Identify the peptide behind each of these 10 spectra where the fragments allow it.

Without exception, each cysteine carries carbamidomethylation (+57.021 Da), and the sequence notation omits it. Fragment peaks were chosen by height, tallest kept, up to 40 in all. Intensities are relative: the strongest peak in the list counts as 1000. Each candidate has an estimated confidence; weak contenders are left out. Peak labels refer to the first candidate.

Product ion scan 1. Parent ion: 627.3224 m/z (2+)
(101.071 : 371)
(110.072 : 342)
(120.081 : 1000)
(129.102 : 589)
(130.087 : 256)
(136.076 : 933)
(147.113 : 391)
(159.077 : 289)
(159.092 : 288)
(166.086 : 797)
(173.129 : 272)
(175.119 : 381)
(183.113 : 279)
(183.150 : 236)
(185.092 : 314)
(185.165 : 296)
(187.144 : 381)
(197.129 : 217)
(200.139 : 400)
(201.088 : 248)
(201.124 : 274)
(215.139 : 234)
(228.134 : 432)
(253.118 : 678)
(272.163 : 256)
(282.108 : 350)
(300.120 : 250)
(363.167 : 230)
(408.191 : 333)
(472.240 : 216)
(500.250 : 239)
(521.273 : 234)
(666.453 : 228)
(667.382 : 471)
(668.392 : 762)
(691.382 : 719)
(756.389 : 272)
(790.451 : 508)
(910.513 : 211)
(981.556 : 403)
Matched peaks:
147.11  y1
408.19  y3
521.27  y4
691.38  y6
790.45  y7
300.12  b3
129.10  y1-H2O
130.09  y1-NH3
282.11  b3-H2O
185.09  a2
136.08  imm(Y)
Leading candidate: DPSYVGIICTK via the M+1 peak
Estimated confidence: 90%
Bonds covered: 6 of 10; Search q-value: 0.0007; Order not fixed by the main ion series: D1-S3, G6-I7, C9-T10

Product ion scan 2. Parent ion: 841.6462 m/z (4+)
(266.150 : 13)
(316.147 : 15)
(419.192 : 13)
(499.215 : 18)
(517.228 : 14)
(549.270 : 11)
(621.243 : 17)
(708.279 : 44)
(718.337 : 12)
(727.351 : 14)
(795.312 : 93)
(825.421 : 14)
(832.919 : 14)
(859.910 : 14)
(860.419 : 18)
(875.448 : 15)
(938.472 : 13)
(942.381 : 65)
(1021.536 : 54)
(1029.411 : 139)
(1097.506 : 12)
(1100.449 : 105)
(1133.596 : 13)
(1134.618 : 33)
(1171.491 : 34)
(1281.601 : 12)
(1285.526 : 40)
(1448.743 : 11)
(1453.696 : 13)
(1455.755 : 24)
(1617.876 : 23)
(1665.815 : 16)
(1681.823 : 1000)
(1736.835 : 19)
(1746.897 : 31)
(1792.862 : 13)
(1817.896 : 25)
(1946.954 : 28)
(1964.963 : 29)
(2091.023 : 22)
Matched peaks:
419.19  y3
621.24  y5
708.28  y6
795.31  y7
942.38  y8
1029.41  y9
1100.45  y10
1171.49  y11
1285.53  y12
517.23  b6
1453.70  b15
727.35  b15++
825.42  b17++
1736.84  b18
1964.96  b20
499.22  b6-H2O
718.34  b15-H2O++
859.91  b18-H2O++
860.42  b18-NH3++
1817.90  b19-H2O
1946.95  b20-H2O
Leading candidate: TASGAEPALTHTSQTPVSVELNAASFSSSDEDR via the M+1 peak
Estimated confidence: 90%
Bonds covered: 14 of 32; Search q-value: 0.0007; Order not fixed by the main ion series: T1-E6, P7-T15, P16-V17, V19-E20, S29-D30, E31-R33

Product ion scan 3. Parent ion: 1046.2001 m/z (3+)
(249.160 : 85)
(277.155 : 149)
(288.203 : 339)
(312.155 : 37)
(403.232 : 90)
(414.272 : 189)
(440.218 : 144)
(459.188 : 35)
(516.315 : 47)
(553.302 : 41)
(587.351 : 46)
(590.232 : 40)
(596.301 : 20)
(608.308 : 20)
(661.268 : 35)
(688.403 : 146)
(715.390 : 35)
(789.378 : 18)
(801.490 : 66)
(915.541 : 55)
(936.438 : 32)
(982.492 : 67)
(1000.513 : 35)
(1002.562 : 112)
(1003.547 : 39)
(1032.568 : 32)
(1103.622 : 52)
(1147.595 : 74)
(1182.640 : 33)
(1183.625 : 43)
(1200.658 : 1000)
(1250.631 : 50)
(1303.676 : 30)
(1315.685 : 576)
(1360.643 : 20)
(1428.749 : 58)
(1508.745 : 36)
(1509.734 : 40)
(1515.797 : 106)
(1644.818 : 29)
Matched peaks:
288.20  y2
403.23  y3
516.32  y4
587.35  y5
688.40  y6
801.49  y7
915.54  y8
1002.56  y9
1103.62  y10
1200.66  y11
1315.69  y12
1428.75  y13
1515.80  y14
1644.82  y15
277.16  b2
440.22  b3
553.30  b4
1000.51  b8
1147.60  b9
1182.64  y11-H2O
1183.63  y11-NH3
982.49  b8-H2O
1360.64  b12-H2O
249.16  a2
Leading candidate: IYYIFNSVFGSSLESIDPTSNLTALDIR via the M+1 peak
Estimated confidence: 99%
Bonds covered: 19 of 27; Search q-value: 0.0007; Order not fixed by the main ion series: I1-Y2, F5-V8, G10-L13, I27-R28

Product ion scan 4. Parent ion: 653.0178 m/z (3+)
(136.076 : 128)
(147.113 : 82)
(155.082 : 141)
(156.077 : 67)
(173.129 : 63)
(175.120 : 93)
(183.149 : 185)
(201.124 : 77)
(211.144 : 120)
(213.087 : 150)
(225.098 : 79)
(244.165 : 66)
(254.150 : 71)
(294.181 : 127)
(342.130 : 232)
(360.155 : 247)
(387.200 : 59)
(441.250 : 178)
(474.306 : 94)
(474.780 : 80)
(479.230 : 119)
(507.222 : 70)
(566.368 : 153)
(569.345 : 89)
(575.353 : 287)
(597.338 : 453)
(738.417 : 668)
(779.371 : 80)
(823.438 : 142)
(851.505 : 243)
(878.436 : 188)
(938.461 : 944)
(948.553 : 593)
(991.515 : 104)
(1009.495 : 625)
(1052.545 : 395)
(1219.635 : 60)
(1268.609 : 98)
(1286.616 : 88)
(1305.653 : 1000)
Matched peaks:
175.12  y1
474.31  y4
575.35  y5
738.42  y6
851.51  y7
948.55  y8
474.78  y8++
387.20  b3
597.34  b5
823.44  b7
938.46  b8
1009.50  b9
1219.64  b11
213.09  b2-H2O
569.35  a5
173.13  internal SI-CO
183.15  internal PL-CO
201.12  internal SI
211.14  internal PL
342.13  internal PED
136.08  imm(Y)
Leading candidate: (fo)-TTRPLPEDAPLYTSIVR
Estimated confidence: 60%
Competing matches: T(fo)TRPLPEDAPLYTSIVR (confidence 15%); TT(fo)RPLPEDAPLYTSIVR (confidence 15%)
Positional isomers that this scan does not fully resolve.

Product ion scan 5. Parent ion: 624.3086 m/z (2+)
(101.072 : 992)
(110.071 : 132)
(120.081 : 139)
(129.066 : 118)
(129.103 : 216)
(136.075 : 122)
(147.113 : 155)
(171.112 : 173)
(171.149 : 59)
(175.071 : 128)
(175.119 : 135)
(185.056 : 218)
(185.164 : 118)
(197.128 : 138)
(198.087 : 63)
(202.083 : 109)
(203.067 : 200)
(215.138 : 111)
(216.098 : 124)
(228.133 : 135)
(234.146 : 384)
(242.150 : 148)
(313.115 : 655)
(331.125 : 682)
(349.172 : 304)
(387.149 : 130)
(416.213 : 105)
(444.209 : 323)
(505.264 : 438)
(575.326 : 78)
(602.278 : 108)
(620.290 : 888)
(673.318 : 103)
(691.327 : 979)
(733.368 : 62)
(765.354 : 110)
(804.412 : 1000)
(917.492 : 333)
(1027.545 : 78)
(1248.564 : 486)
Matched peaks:
147.11  y1
234.15  y2
349.17  y3
505.26  y5
620.29  y6
691.33  y7
804.41  y8
917.49  y9
203.07  b2
331.13  b3
444.21  b4
129.10  y1-H2O
602.28  y6-H2O
673.32  y7-H2O
1027.55  y10-H2O
185.06  b2-H2O
313.12  b3-H2O
175.07  a2
416.21  a4
198.09  internal SQ-H2O
216.10  internal SQ
242.15  internal QI
387.15  internal N(deam)GVD
101.07  imm(Q)
Leading candidate: DSQILAN(deam)GVDSK
Estimated confidence: 99%
Bonds covered: 9 of 11; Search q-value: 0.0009; Order not fixed by the main ion series: D1-S2, G8-V9

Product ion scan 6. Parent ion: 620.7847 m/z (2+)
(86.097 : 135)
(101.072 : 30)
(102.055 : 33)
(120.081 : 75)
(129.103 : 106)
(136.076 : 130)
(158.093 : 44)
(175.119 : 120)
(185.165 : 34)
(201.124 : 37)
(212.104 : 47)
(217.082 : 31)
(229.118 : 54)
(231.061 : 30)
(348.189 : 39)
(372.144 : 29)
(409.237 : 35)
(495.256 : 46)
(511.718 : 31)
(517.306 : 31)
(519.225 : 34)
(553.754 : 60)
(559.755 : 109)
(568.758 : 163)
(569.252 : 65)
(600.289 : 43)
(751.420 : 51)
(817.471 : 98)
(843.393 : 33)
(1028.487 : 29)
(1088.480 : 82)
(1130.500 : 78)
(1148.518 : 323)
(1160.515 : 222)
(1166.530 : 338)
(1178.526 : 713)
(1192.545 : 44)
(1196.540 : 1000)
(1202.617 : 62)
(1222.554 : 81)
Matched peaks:
175.12  y1
517.31  y5
751.42  y7
231.06  b2
158.09  y1-NH3
553.75  y10-H2O++
86.10  imm(L/I)
102.06  imm(E)
120.08  imm(F)
Leading candidate: DDEESFTGAIR via the M+1 peak
Estimated confidence: 45%

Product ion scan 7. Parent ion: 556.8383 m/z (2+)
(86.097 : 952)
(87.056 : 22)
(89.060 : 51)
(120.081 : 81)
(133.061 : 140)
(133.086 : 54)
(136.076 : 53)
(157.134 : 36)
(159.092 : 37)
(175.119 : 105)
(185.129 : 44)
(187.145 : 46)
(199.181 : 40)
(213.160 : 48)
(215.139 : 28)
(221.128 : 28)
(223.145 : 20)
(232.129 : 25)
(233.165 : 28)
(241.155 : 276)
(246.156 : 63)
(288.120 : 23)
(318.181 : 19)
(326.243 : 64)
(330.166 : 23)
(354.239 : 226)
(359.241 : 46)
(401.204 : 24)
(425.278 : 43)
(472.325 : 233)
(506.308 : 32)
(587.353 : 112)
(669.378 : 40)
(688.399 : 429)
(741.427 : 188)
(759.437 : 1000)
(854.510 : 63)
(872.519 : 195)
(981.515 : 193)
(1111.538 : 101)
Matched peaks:
175.12  y1
246.16  y2
359.24  y3
472.33  y4
587.35  y5
688.40  y6
759.44  y7
872.52  y8
241.16  b2
354.24  b3
425.28  b4
741.43  y7-H2O
854.51  y8-H2O
223.15  b2-H2O
213.16  a2
326.24  a3
157.13  internal IA-CO
185.13  internal IA
288.12  internal ATD
330.17  internal TDL
401.20  internal IATD
86.10  imm(L/I)
Leading candidate: (fo)-VLIATDLLAR
Estimated confidence: 85%
Bonds covered: 8 of 9; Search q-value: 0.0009; Order not fixed by the main ion series: V1-L2

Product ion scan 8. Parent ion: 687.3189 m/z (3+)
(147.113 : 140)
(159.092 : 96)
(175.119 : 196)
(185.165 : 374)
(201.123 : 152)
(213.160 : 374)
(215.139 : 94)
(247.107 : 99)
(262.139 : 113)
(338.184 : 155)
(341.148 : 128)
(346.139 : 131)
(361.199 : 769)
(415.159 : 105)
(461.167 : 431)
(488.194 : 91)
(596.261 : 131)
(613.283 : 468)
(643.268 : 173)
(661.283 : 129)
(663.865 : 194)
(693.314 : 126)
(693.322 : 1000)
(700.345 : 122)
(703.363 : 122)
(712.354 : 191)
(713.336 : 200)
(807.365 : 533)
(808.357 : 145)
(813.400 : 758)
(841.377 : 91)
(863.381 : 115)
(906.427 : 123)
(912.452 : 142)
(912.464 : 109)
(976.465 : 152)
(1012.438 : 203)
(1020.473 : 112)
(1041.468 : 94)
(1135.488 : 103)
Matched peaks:
175.12  y1
338.18  y2
596.26  y4
693.32  y5
807.37  y6
906.43  y7
1020.47  y8
1135.49  y9
213.16  b2
700.35  b7
185.17  a2
341.15  internal DPQ
Leading candidate: VLIS(fo)GSDPQDNVNPEEYR
Estimated confidence: 40%
Competing matches: VLISGS(fo)DPQDNVNPEEYR (confidence 40%)
Positional isomers that this scan does not fully resolve.

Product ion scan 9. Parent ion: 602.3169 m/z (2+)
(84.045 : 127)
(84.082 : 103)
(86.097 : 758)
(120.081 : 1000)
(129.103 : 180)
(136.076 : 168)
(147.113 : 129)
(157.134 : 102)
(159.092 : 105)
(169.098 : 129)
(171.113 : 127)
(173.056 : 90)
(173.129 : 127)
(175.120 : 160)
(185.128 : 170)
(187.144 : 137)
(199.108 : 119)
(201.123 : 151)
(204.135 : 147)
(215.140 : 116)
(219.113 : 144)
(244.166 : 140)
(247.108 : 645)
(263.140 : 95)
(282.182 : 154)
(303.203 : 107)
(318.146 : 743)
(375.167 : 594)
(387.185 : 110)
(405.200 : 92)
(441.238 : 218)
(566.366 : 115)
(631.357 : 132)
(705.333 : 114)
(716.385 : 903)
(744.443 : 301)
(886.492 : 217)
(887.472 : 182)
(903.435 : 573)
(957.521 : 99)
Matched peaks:
147.11  y1
405.20  y3
716.39  y6
886.49  y8
957.52  y9
247.11  b2
318.15  b3
375.17  b4
129.10  y1-H2O
387.19  y3-H2O
219.11  a2
171.11  internal GL
187.14  internal TL-CO
199.11  internal PT
215.14  internal TL
441.24  internal PTLE
84.05  imm(E-H2O)
84.08  imm(K-NH3)
86.10  imm(L/I)
120.08  imm(F)
Leading candidate: (fo)-AFAGLPTLEEK
Estimated confidence: 90%
Bonds covered: 6 of 10; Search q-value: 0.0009; Order not fixed by the main ion series: A1-F2, P6-L8

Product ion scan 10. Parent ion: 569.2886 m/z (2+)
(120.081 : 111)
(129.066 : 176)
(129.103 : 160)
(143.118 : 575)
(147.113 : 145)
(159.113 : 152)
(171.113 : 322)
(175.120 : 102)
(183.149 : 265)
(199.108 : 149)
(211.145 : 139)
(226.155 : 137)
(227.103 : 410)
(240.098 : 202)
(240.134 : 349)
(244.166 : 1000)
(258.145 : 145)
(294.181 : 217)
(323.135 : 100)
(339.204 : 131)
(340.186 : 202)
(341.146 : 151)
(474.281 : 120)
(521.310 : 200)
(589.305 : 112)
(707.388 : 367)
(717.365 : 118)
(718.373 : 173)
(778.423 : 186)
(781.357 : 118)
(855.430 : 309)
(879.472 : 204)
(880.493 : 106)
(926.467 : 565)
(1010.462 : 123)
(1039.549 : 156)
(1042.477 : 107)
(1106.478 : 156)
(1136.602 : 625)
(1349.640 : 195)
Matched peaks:
147.11  y1
294.18  y2
521.31  y4
707.39  y5
778.42  y6
879.47  y7
129.10  y1-H2O
240.10  b2-H2O
341.15  b3-H2O
120.08  imm(F)
Leading candidate: EQTAWNIFK via the M+1 peak
Estimated confidence: 99%
Bonds covered: 6 of 8; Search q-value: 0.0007; Order not fixed by the main ion series: E1-Q2, N6-I7

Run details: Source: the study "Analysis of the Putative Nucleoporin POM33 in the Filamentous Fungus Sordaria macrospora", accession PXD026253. The sample is from Sordaria macrospora. Enzyme used for proteolysis: trypsin. Instrument for these spectra: Q Exactive HF. Processing: isotope clusters collapsed and converted to charge 1; other peaks left as measured.